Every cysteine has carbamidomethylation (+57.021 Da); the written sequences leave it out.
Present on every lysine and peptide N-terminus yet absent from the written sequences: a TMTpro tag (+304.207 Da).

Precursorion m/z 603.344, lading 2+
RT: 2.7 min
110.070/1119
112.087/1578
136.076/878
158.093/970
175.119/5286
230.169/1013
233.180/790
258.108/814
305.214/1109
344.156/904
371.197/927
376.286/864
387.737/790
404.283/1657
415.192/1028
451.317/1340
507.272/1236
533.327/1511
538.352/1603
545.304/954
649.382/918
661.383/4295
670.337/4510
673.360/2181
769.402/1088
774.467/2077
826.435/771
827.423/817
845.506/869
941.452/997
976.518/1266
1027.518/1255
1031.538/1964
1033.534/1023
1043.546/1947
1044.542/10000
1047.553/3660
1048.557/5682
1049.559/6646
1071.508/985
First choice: VEQLAGER, 99%
Mods: only the fixed ones; Elemental formula: C45[13C]7H89N13[15N]2O17; Intensity explained: 33%; Bond coverage: 6 of 7; From protein: UDP-N-acetylhexosamine pyrophosphorylase-like protein 1 (UAP1L1, Q3KQV9); Protein's organism: Homo sapiens; Measured neutral mass: 1204.673 Da
Peak labels:
  112.09 imm. R-NH3
  158.09 y_1-NH3
  175.12 y_1
  258.11 int(AGE)
  305.21 whole tag
  344.16 y_3-NH3
  376.29 a_1
  404.28 b_1
  415.19 y_4-NH3
  533.33 b_2
  545.30 y_5
  661.38 b_3
  673.36 y_6
  774.47 b_4
  845.51 b_5

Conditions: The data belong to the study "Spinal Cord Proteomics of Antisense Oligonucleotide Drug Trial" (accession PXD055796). The biological material was derived from Homo sapiens. Recorded for this sample: run type: fraction series; material: spinal cord tissue; extract: high-pH reversed-phase peptide fraction; fraction: 56. Proteolysis: trypsin. For these measurements the instrument was Orbitrap Astral and fragmentation was done by HCD.